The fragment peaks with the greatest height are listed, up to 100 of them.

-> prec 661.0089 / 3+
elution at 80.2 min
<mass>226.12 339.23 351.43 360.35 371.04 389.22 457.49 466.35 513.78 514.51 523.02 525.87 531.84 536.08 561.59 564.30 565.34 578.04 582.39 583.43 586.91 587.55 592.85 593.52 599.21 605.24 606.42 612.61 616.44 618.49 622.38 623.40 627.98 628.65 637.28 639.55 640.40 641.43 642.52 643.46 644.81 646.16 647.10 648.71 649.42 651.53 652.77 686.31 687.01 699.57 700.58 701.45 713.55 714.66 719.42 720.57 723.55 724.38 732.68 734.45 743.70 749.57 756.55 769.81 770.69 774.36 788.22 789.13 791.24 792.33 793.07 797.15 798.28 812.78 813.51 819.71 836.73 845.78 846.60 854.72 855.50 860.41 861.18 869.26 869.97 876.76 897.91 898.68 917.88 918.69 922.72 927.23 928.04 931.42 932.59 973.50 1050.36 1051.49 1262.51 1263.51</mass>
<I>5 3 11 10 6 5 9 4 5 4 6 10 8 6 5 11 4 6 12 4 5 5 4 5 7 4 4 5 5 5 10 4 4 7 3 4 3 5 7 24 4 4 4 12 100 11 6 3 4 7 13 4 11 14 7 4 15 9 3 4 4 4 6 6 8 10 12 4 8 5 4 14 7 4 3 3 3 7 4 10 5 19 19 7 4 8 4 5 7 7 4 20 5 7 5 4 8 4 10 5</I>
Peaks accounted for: y6(2+) = 360.35 | b4 = 389.22 | y8-H2O(2+) = 457.49 | y8(2+) = 466.35 | b9(2+) = 525.87 | y13(3+) = 531.84 | b5 = 536.08 | y5-H2O or y14-H2O(3+) = 564.30 | y5 = 582.39 | y5 13C = 583.43 | y10(2+) = 586.91 | b6-H2O = 605.24 | b12(2+) = 700.58 | y12-H2O(2+) = 714.66 | y6 = 719.42 | y6 13C = 720.57 | y12(2+) = 723.55 | y13-H2O(2+) = 788.22 | y13(2+) = 797.15 | y14(2+) = 854.72 | b15-H2O(2+) = 860.41 | y8 = 931.42 | y8 13C = 932.59 | b9 = 1050.36 | b9 13C = 1051.49 | b11 = 1262.51 | b11 13C = 1263.51
Top hit: [+42.0106]-GSSDFSWKLPDHPKLPK
Match probability: 99%
Mods: acetylation on the N-terminus
Calculated monoisotopic mass: 1980.0105 Da
Error: -2.8 ppm
Matched intensity: 30%
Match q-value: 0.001
From protein: 2,3-bisphosphoglycerate-independent phosphoglycerate mutase (KIW84_033850, A0A9D5B3P8)
Residues: 2-18
Taxon: Pisum sativum
Order not fixed by the main ion series: G1-S3, S6-W7, K8-L9, P10-D11, P13-K17

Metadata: The sample derives from Lathyrus oleraceus. The sample: strain: k-3358 (low responsive); material: root; treatment: non-inoculated control; time: 4 weeks growth; medium: non-sterile soil. The digesting enzyme was trypsin. The instrument in this experiment was LTQ Orbitrap; ions were fragmented by CID. The fragment scans are low resolution (about ±0.5 m/z).